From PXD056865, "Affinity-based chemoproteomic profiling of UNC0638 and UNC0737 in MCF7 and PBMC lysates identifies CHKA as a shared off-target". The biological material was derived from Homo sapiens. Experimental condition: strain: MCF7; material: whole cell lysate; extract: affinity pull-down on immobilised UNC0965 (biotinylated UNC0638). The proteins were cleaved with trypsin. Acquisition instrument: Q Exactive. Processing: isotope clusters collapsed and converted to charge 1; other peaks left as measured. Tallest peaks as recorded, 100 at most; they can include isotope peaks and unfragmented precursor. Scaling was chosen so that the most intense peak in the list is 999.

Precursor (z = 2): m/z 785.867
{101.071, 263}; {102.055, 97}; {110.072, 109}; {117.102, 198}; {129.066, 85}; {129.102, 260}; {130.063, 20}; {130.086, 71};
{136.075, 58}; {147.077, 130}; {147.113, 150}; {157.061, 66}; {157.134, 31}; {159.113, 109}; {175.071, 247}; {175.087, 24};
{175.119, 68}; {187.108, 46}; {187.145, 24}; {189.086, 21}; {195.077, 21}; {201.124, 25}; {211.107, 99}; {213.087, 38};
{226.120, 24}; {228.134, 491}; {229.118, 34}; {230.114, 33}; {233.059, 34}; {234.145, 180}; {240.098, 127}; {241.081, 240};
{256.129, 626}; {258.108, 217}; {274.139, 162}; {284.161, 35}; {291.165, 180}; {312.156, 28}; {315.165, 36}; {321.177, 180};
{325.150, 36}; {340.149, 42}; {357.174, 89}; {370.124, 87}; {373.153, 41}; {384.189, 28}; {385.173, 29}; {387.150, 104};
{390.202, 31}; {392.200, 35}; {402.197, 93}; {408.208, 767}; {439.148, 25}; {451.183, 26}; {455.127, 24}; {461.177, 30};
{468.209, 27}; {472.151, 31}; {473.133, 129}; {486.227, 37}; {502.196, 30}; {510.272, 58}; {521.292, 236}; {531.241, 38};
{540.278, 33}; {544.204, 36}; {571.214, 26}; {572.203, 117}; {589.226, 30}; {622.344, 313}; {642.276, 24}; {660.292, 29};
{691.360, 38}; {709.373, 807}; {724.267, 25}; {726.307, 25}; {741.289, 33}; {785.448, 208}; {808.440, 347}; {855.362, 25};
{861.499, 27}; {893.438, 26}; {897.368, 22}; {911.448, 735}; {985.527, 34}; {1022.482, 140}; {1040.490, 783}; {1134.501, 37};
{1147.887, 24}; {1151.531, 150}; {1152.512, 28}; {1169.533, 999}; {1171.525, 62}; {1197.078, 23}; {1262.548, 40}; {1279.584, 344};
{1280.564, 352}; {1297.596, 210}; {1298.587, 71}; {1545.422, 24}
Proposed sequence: SSVQEECVSTISSSK
Certainty: firm, 99%
Species: Homo sapiens
Observed mass: 1569.719 Da
Peak assignments:
y11: 1169.533
y7: 709.373
y10: 1040.490
y4: 408.208
y9: 911.448
b3-H2O: 256.129
internal VQ: 228.134
y12-NH3: 1280.564
y8: 808.440
y12-H2O: 1279.584
y6: 622.344
immonium Q: 101.071
y1-H2O: 129.102
b2: 175.071
y5: 521.292
internal QE: 258.108
y12: 1297.596
y2: 234.145
y3: 321.177
b3: 274.139
y11-H2O: 1151.531
y1: 147.113
y10-H2O: 1022.482
a2: 147.077
internal QE-H2O: 240.098
internal SV-CO: 159.113
internal QEE: 387.150
immonium E: 102.055
b4: 402.197
internal VQE: 357.174
y1-NH3: 130.086
b2-H2O: 157.061
internal SV: 187.108
y7-H2O: 691.360
b5: 531.241
internal SVQ: 315.165
internal EC: 233.059
internal QE-CO: 230.114
y4-H2O: 390.202
b4-NH3: 385.173
y11-NH3: 1152.512
b4-H2O: 384.189
y9-H2O: 893.438
internal IS: 201.124
b6-H2O: 642.276
internal ST: 189.086